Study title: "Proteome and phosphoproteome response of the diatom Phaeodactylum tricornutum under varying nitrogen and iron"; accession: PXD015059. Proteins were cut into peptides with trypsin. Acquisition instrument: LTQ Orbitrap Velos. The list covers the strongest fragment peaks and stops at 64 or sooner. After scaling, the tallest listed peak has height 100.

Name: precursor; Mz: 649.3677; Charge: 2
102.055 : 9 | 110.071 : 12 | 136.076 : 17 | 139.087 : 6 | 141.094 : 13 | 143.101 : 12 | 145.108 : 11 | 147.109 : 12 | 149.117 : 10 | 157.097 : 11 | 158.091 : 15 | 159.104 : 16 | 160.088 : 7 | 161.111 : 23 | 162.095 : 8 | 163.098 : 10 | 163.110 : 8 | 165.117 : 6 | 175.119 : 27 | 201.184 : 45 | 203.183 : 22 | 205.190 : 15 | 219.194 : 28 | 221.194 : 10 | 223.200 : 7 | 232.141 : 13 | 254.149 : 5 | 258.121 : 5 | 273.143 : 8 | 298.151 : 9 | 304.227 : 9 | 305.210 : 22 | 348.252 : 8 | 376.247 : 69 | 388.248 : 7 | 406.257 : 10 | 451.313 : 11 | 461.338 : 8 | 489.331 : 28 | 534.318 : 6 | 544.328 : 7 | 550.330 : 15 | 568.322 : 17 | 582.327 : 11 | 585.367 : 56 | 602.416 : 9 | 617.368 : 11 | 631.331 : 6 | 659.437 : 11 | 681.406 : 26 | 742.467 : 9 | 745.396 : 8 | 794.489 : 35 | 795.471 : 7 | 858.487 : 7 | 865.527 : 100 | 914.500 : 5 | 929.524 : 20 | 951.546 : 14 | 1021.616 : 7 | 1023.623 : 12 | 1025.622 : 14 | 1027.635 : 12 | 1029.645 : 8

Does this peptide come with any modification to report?
Yes. To report: an iTRAQ 8-plex tag on the N-terminus, oxidation on M5 and oxidation on M7.

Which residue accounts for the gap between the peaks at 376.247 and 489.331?
The residue mass of leucine or isoleucine (L/I) is 113.084, which matches the gap of 113.084.

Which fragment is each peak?
y1 +R (175.119); y2 +G (232.141); b1 +(itraq8)-A (376.247); b2 +I (489.331); b3 +L (602.416); b4 +G (659.437); y1-NH3 (158.091); y7-CH4SO (745.396); y8-CH4SO (858.487); a1 (348.252); a2 (461.338); precursor-CH4SO++ (617.368); intact tag (305.210)

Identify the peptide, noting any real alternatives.
(itraq8)-AILGM(ox)LM(ox)GR (prob. 0.99)